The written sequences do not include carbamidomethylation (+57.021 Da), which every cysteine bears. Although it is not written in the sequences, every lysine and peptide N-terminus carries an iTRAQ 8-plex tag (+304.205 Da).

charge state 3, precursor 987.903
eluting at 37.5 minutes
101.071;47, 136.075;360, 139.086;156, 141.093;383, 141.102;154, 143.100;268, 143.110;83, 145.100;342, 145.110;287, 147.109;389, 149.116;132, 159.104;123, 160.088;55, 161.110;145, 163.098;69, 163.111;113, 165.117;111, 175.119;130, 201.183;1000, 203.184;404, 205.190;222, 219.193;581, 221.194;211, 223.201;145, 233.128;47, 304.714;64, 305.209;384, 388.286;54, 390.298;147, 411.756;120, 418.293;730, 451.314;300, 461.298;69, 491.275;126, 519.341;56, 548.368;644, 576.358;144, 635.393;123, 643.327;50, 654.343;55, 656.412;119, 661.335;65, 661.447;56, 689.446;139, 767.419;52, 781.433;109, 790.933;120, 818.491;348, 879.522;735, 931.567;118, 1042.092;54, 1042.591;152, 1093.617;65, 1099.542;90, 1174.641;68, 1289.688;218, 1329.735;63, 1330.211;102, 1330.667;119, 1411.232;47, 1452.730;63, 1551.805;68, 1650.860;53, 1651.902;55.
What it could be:
* ITGLELGADDYVVKPFSPK (prob. 0.99)
Mods: only the fixed ones
Formula: C116[13C]21H221N30[15N]3O38
Theoretical neutral mass: 2960.6991 Da
Bond coverage: 15 of 18
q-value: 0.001
From protein: Probable transcriptional regulator ycf27 (MAE_22160, B0JG33)
Location: 96-114
Measured neutral mass: 2960.687 Da
Fragment matches:
y5 879.522
b1 418.293
y2 548.368
intact tag 305.209
imm. Y 136.075
b5 818.491
y1 451.314
b10 1289.688
a1 390.298
b3 576.358
b4 689.446
y3 635.393
y6^2 656.412
b6 931.567
b9 1174.641
b12 1551.805
b11 1452.730
a4 661.447
b2 519.341
b14^2 1042.092
b13 1650.860

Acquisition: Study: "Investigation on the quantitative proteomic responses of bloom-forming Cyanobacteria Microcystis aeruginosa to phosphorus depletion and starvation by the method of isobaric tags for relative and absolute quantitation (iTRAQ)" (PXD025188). The analysed material came from Microcystis aeruginosa. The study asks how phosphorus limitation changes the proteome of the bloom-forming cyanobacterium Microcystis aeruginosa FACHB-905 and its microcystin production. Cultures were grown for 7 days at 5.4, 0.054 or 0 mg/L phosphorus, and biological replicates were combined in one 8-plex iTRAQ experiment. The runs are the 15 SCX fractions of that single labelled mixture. Sample details: strain: FACHB-905; material: cells; medium: BG-11 with varied phosphorus; time: 7 days; mixed conditions: phosphorus 5.4 mg/L (2 replicates), 0.054 mg/L (3 replicates), 0 mg/L (3 replicates); fraction: SCX fraction 10. Protein cleavage by trypsin. Fragmentation by HCD; spectra measured on Q Exactive HF.